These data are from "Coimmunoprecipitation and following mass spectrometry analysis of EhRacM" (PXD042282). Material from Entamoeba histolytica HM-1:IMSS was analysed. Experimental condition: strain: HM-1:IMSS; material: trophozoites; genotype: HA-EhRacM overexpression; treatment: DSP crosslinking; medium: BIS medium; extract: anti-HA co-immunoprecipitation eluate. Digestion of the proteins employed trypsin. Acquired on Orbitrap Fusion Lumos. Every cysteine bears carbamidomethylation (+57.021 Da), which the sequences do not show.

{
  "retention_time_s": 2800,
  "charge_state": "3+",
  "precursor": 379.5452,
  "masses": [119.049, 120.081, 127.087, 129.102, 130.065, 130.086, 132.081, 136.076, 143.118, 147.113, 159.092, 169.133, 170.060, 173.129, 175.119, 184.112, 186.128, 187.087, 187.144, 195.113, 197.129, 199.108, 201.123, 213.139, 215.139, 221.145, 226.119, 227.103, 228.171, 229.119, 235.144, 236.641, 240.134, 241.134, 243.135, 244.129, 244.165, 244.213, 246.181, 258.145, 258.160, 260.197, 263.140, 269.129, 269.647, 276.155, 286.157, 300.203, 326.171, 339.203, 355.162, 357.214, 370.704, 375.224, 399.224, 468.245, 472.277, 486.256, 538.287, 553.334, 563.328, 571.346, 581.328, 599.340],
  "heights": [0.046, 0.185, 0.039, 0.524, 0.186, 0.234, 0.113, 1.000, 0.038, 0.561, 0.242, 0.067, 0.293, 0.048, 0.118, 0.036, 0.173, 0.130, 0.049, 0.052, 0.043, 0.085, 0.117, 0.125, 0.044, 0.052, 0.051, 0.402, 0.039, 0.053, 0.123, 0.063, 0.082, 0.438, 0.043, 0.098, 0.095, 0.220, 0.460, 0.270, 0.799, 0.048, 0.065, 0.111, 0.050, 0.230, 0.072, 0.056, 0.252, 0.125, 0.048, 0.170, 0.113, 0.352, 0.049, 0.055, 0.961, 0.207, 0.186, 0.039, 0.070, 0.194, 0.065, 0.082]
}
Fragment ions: 147.113 = y1 +K | 276.155 = y2 +E | 375.224 = y3 +V | 538.287 = y4 +Y | 269.647 = y4++ | 244.129 = b2 +DK | 357.214 = b3 +I | 486.256 = b4 +E | 599.340 = b5 +L | 129.102 = y1-H2O | 130.086 = y1-NH3 | 258.145 = y2-H2O | 226.119 = b2-H2O | 227.103 = b2-NH3 | 339.203 = b3-H2O | 468.245 = b4-H2O | 581.328 = b5-H2O | 571.346 = a5 | 136.076 = Y immonium
Best hit: DKIELYVEK
Estimated probability: 99%
Modifications: none
Error: +1.1 ppm
Bond coverage: 7 of 8
Source protein: 40S ribosomal protein S3 (EHI_146340, C4LT02)
Residues: 96-104
Taxon: Entamoeba histolytica
Residues whose order the peaks leave open: D1-K2